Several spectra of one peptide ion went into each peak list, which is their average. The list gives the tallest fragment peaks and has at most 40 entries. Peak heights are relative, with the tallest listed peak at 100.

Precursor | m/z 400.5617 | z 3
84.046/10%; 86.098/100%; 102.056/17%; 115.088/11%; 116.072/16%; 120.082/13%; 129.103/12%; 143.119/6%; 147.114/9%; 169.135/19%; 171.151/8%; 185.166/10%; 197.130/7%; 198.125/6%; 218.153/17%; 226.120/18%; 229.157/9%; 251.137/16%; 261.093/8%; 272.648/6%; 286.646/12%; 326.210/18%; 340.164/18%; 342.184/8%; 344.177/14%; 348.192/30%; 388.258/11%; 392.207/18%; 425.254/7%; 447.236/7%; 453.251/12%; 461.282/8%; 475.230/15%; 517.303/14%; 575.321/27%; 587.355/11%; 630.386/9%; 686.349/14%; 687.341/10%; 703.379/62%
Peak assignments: 147.114 y1; 218.153 y2; 388.258 y4; 517.303 y5; 630.386 y6; 261.093 b2; 129.103 y1-H2O; 102.056 a1; 342.184 internal-MLP; 84.046 immonium E-H2O; 86.098 immonium L/I
Peptide: EMLPVLEAVAK
Estimated confidence: 99%
Chemical formula: C54H94N12O16S
Monoisotopic mass: 1198.6631 Da
Cleavages seen: 6 of 10
Species: Escherichia coli

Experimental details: Sampled organism(s): Escherichia coli. Method used for fragmentation: HCD.